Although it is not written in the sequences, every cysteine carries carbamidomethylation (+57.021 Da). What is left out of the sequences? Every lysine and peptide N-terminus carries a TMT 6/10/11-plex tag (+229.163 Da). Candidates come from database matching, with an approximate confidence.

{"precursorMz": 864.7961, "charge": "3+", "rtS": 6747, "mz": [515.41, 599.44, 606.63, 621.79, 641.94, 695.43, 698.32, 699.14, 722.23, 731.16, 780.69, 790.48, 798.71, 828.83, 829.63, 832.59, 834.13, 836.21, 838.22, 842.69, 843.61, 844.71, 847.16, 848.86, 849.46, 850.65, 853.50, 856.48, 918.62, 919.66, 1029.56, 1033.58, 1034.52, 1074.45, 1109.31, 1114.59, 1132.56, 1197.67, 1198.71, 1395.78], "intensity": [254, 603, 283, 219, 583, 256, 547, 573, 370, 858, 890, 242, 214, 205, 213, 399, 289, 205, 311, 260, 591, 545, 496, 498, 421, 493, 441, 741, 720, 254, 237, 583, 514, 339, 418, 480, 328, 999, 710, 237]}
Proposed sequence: M(+15.99)PDEPVEAPALPAPAAPMVSK, 0.60
Precursor neutral mass: 2591.366 Da
Annotated peaks:
1197.67,y_10
1198.71,y_10 isotope
599.44,y_10(2+)
641.94,b_10(2+)
698.32,b_11(2+)
1114.59,b_8
1109.31,b_20(2+)
606.63,b_9(2+)
515.41,y_8(2+)
790.48,y_5
1029.56,y_8
1395.78,b_11

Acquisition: The sample under study is from Homo sapiens. Digestion: trypsin. Acquisition details: instrument Orbitrap Fusion Lumos, fragmentation CID. Fragments were measured at unit resolution, so match them within 0.5 m/z.